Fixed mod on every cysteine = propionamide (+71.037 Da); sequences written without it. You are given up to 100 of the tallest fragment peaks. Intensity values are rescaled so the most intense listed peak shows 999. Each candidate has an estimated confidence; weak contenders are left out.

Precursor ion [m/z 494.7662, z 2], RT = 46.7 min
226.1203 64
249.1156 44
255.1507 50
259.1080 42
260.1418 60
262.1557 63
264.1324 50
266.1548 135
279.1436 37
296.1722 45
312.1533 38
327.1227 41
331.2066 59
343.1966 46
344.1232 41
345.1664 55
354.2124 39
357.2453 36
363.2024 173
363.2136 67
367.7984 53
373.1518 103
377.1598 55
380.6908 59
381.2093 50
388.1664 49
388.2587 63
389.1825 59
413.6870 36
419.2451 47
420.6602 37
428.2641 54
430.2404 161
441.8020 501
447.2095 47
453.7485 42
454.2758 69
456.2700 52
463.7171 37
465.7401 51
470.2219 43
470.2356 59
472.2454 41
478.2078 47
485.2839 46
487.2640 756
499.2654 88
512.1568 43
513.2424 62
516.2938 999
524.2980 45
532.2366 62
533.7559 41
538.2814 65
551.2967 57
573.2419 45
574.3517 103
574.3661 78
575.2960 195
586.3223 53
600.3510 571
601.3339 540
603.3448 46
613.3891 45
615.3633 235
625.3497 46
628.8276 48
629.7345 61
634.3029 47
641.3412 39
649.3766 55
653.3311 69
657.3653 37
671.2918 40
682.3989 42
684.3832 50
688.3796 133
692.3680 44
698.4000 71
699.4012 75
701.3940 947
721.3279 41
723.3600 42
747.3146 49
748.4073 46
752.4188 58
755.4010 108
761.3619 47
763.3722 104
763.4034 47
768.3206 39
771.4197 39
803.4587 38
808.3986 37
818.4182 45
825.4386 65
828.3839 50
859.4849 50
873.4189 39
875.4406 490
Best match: ICTIGPASR
Probability correct: 99%
Modified residues: only the fixed ones; Theoretical neutral mass: 987.5172 Da; Matched intensity: 31%; Cleavages seen: 6 of 8; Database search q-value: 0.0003; Protein: Pyruvate kinase PKM (PKM, P14618); Residues: 48-56; Organism: Homo sapiens; Observed mass: 987.518 Da; Peptide ends: one end was not made by the enzyme
Peak labels: 262.16 y2 +SR | 430.24 y4 +PA | 487.26 y5 +G | 600.35 y6 +I | 701.39 y7 +T | 875.44 y8 +C | 389.18 b3 +ICT | 470.24 y5-NH3 | 260.14 a2 | 226.12 int. GPA

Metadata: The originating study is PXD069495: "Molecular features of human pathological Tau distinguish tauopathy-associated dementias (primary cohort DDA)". Sample origin: Homo sapiens. Recorded for this sample: material: cerebral cortex; clinical group: Alzheimer disease; extract: sarkosyl-insoluble fraction. The enzyme used for digestion was trypsin. MS instrument: timsTOF Pro.